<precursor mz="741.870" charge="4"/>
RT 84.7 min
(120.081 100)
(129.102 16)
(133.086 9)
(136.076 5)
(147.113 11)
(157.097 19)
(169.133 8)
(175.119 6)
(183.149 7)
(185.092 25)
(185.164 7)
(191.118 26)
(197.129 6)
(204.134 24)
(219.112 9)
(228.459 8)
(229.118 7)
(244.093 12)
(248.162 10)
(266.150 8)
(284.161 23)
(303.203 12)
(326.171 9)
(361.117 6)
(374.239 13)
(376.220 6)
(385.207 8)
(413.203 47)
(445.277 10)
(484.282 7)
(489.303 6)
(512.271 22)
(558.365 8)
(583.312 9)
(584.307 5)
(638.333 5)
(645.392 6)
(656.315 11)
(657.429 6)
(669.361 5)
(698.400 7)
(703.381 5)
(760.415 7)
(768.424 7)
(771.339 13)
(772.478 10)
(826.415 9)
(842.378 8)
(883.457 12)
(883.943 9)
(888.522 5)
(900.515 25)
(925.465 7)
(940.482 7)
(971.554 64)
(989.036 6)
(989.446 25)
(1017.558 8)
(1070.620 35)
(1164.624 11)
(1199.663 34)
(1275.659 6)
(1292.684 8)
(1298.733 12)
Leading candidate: FADTRPWDPLNDMIQFEKDGVIQTK
Confidence: 0.99
Modified residues: none | Formula: C133H202N34O41S | Theoretical neutral mass: 2963.4487 Da | Intensity explained: 35% | Neutral mass: 2963.451 Da | Order taken from the database: F1-A2, D3-D8, P9-N11, D12-M13, G20-V21
Annotation:
(120.081 100) "immonium F"
(129.102 16) "y1-H2O"
(133.086 9) "?"
(136.076 5) "?"
(147.113 11) "y1"
(157.097 19) "?"
(169.133 8) "?"
(175.119 6) "?"
(183.149 7) "?"
(185.092 25) "?"
(185.164 7) "?"
(191.118 26) "a2"
(197.129 6) "?"
(204.134 24) "?"
(219.112 9) "b2"
(228.459 8) "?"
(229.118 7) "?"
(244.093 12) "?"
(248.162 10) "y2"
(266.150 8) "?"
(284.161 23) "?"
(303.203 12) "?"
(326.171 9) "int(DPL)"
(361.117 6) "int(NDM)"
(374.239 13) "?"
(376.220 6) "y3"
(385.207 8) "int(DGVI)"
(413.203 47) "?"
(445.277 10) "?"
(484.282 7) "?"
(489.303 6) "y4"
(512.271 22) "?"
(558.365 8) "?"
(583.312 9) "?"
(584.307 5) "?"
(638.333 5) "y11-NH3(2+)"
(645.392 6) "y6"
(656.315 11) "?"
(657.429 6) "?"
(669.361 5) "?"
(698.400 7) "?"
(703.381 5) "y12(2+)"
(760.415 7) "y7"
(768.424 7) "?"
(771.339 13) "b13-H2O(2+)"
(772.478 10) "?"
(826.415 9) "y14(2+)"
(842.378 8) "?"
(883.457 12) "?"
(883.943 9) "?"
(888.522 5) "y8"
(900.515 25) "?"
(925.465 7) "?"
(940.482 7) "?"
(971.554 64) "?"
(989.036 6) "?"
(989.446 25) "b8"
(1017.558 8) "y9"
(1070.620 35) "?"
(1164.624 11) "y10"
(1199.663 34) "?"
(1275.659 6) "y11-NH3"
(1292.684 8) "y11"
(1298.733 12) "?"
Apparently also in the isolation window: SPVEVAQDVLAAVGK, charge 2, m/z 741.91; its peaks: b2 185.092, y2 204.134, b3 284.161, y3 303.203, y4 374.239, b4 413.203, y5 445.277, b5 512.271, b6 583.312, y7 657.429, y9 900.515, b9 925.465, y10 971.554, y11 1070.620, y12 1199.663, y13 1298.733

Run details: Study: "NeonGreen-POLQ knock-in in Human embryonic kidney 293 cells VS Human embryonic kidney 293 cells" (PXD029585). Sample: Homo sapiens. The sample: strain: HEK-293T; material: nuclear extract; extract: mNeonGreen-Trap immunoprecipitation. Cleaved with trypsin. The fragmentation method was HCD, and the measurements were made on Orbitrap Exploris 480.